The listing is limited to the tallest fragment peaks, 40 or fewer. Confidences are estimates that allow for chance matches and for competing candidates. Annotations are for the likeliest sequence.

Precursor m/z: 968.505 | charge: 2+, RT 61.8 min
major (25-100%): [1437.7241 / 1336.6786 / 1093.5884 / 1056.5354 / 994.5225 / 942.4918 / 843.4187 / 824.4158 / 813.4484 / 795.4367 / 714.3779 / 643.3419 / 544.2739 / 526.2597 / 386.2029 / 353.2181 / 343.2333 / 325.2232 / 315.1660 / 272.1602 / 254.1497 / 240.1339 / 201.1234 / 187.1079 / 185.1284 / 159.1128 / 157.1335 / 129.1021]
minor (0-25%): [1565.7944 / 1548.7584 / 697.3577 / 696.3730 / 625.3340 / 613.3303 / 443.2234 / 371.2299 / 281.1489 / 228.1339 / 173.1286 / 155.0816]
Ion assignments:
a2: 157.13
internal SV-CO: 159.11
internal TV-CO: 173.13
b2: 185.13
internal SV: 187.11
internal TV: 201.12
internal VQ: 228.13
b3-H2O: 254.15
b3: 272.16
y2: 281.15
internal SVQ: 315.17
a4: 343.23
b4-H2O: 353.22
b4: 371.23
internal ASVQ: 386.20
internal VQTN: 443.22
b7-H2O: 696.37
b7-NH3: 697.36
b7: 714.38
y7: 824.42
b8: 843.42
b9: 942.49
y9: 994.52
y10: 1093.59
y12: 1336.68
y13: 1437.72
y14-NH3: 1548.76
y14: 1565.79
Sequence: IASVQTNEVGLKQADTVY (high)
PTMs: none
Explained intensity: 74%
Cleavages seen: 10 of 17
Organism: Homo sapiens
Precursor neutral mass: 1934.995 Da
Order taken from the database: I1-A2, G10-L11, K12-T16, V17-Y18

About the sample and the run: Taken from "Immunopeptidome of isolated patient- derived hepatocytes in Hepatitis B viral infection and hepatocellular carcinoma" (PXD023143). Organism of origin: Homo sapiens. Sample details: extract: HLA-I bound peptides (immunoprecipitation). The peptides were analyzed without enzymatic digestion. MS/MS on Orbitrap Fusion Lumos, fragmentation by HCD.